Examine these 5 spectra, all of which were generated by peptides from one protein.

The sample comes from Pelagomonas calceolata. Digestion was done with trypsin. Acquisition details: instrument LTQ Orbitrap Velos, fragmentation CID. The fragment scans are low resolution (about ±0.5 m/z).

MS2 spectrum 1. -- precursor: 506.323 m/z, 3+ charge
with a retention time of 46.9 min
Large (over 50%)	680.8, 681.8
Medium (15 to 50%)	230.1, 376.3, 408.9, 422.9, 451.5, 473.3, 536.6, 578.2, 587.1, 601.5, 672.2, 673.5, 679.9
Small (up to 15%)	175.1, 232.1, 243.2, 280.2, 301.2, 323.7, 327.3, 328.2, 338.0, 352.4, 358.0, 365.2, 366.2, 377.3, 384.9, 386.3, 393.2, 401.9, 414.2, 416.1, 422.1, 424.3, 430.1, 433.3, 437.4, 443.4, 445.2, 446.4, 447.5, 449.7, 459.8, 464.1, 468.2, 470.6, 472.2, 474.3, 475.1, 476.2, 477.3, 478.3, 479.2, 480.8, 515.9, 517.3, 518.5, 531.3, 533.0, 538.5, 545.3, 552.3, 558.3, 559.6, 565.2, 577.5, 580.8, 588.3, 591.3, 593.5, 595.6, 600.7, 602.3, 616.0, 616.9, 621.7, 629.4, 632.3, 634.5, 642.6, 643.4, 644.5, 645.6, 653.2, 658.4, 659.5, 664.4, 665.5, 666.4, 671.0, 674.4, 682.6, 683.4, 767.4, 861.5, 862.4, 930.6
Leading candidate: [TMT6plex]-K[TMT6plex]SGLGVATLGR
Reliability: 99%
Fragment matches: 175.1 = y1 | 232.1 = y2 | 366.2 = b3(2+) | 451.5 = b5(2+) | 517.3 = y5 | 536.6 = b7(2+) | 587.1 = b8(2+) | 634.5 = b9-H2O(2+) | 672.2 = b10(2+) | 673.5 = y7 | 930.6 = y10

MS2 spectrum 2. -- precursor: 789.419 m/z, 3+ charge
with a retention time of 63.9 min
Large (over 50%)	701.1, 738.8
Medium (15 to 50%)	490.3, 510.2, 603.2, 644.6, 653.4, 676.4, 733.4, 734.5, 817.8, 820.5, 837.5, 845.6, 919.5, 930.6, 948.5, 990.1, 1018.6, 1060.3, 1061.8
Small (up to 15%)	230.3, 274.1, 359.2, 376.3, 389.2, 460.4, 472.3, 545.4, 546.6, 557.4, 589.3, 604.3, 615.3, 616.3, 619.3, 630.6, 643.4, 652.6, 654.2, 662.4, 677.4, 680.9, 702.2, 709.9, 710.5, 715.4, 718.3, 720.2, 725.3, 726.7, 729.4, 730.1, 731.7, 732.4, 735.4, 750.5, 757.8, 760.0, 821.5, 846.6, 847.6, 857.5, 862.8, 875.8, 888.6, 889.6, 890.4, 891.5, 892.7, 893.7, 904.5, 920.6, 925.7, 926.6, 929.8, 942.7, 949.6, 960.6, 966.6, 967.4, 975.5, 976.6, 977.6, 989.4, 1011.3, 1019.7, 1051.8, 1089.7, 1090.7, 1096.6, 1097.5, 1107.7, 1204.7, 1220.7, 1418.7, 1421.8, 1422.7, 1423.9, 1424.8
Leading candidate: [TMT6plex]-VTFDGAVVADTLGASGSVTDVR
Reliability: 99%
Fragment matches: 274.1 = y2 | 389.2 = y3 | 460.4 = b7(2+) | 472.3 = y4-H2O | 490.3 = y4 | 589.3 = y5 | 644.6 = b11-H2O(2+) | 653.4 = b11(2+) | 676.4 = y6 | 677.4 = y6 isotope | 701.1 = b12-H2O(2+) | 709.9 = b12(2+) | 715.4 = y7-H2O or y15-H2O(2+) | 733.4 = y7 | 738.8 = b13(2+) | 817.8 = b15(2+) | 820.5 = y8 or b6 | 889.6 = b17(2+) | 891.5 = y9 | 892.7 = y9 isotope | 919.5 = b7 | 920.6 = b7 isotope | 948.5 = y10 | 949.6 = y10 isotope | 989.4 = b19(2+) | 1018.6 = b8 | 1089.7 = b9 | 1090.7 = b9 isotope | 1096.6 = b21(2+) | 1204.7 = b10 | 1418.7 = b12

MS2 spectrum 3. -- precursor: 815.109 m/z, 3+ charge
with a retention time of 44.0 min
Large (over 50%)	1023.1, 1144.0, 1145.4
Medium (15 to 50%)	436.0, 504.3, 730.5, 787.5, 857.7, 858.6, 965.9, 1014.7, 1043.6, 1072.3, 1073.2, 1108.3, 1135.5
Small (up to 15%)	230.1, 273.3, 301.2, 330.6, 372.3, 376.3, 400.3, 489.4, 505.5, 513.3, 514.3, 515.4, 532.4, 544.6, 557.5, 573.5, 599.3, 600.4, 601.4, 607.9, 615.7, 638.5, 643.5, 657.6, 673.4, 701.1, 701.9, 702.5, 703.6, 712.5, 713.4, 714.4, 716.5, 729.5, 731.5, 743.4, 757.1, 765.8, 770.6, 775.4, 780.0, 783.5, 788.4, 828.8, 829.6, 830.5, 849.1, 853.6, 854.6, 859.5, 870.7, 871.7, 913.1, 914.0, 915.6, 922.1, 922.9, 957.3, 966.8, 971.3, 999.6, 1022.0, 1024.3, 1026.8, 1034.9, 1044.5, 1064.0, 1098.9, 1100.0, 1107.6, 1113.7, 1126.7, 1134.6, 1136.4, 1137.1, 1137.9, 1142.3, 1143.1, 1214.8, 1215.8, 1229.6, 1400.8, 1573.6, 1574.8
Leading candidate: [TMT6plex]-AVNSEGAGQWTNEPLRGAK[TMT6plex]
Reliability: 99%
Fragment matches: 273.3 = a1 | 301.2 = b1 | 372.3 = a2 | 376.3 = y1 | 400.3 = b2 | 436.0 = y6(2+) | 504.3 = y3 | 505.5 = y3 isotope | 513.3 = b9-H2O(2+) | 514.3 = b3 | 515.4 = b3 isotope | 601.4 = b4 | 607.9 = y9(2+) | 701.1 = y10(2+) | 712.5 = b5-H2O | 730.5 = b5 | 731.5 = b5 isotope | 787.5 = b6 | 788.4 = b6 isotope | 853.6 = y6-NH3 | 854.6 = y6-NH3 isotope | 857.7 = y14(2+) | 870.7 = y6 | 871.7 = y6 isotope | 915.6 = b8 | 922.1 = y15(2+) | 965.9 = y16(2+) | 999.6 = y7 | 1034.9 = b18(2+) | 1043.6 = b9 | 1044.5 = b9 isotope | 1072.3 = y18(2+) | 1113.7 = y8 | 1214.8 = y9 | 1215.8 = y9 isotope | 1229.6 = b10 | 1400.8 = y10

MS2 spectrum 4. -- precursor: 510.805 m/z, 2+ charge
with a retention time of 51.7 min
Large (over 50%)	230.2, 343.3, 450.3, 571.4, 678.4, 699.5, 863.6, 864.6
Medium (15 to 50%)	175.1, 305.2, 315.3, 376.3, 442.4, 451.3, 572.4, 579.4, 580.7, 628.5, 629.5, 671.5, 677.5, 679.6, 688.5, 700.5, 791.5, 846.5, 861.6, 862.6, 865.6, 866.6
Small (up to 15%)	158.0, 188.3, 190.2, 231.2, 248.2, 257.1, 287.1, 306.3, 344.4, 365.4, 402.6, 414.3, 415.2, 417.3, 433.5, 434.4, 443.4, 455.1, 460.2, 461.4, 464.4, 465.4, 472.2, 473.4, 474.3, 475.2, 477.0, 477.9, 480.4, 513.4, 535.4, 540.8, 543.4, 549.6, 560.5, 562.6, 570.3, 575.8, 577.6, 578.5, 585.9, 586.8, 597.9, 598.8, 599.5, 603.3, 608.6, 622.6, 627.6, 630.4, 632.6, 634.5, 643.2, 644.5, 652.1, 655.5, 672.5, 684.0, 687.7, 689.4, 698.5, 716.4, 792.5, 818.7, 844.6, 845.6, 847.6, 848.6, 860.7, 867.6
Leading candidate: [TMT6plex]-IVEGAFR
Reliability: 99%
Fragment matches: 175.1 = y1 | 305.2 = y2-NH3 | 315.3 = a1 | 343.3 = b1 | 414.3 = a2 | 442.4 = b2 | 443.4 = b2 isotope | 450.3 = y4 | 451.3 = y4 isotope | 543.4 = a3 | 571.4 = b3 | 572.4 = b3 isotope | 579.4 = y5 | 628.5 = b4 | 629.5 = b4 isotope | 678.4 = y6 | 699.5 = b5 | 700.5 = b5 isotope | 846.5 = b6 | 847.6 = b6 isotope

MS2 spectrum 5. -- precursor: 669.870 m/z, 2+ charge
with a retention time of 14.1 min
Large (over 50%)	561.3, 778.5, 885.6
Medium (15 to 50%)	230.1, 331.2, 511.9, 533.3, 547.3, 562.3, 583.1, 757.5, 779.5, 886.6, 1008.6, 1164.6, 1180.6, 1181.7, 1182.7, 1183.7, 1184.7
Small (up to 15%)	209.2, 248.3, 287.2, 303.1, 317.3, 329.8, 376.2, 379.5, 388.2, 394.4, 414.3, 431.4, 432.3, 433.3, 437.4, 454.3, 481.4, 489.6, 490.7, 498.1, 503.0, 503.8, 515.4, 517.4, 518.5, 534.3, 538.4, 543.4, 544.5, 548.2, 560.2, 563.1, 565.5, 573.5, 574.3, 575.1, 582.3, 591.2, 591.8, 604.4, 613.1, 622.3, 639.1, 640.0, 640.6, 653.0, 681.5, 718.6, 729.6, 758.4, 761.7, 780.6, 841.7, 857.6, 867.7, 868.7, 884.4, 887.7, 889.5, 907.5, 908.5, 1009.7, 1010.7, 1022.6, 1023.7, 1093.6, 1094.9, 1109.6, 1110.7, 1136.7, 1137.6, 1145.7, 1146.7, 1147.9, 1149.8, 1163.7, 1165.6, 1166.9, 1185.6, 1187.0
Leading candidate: [TMT6plex]-TTEPVQHAAR
Reliability: 99%
Fragment matches: 317.3 = y3 | 331.2 = b1 | 414.3 = b2-H2O | 432.3 = b2 | 433.3 = b2 isotope | 454.3 = y4 | 511.9 = b7(2+) | 533.3 = a3 | 543.4 = b3-H2O | 544.5 = b3-H2O isotope | 547.3 = b8(2+) | 561.3 = b3 | 562.3 = b3 isotope | 582.3 = y5 | 681.5 = y6 | 757.5 = b5 | 758.4 = b5 isotope | 778.5 = y7 | 779.5 = y7 isotope | 857.6 = a6 | 885.6 = b6 | 886.6 = b6 isotope | 889.5 = y8-H2O | 907.5 = y8 | 908.5 = y8 isotope | 1008.6 = y9 | 1009.7 = y9 isotope | 1022.6 = b7 | 1023.7 = b7 isotope | 1093.6 = b8 | 1164.6 = b9 | 1165.6 = b9 isotope

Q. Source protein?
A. Calmodulin (PECAL_4P27440, A0A8J2SQT3).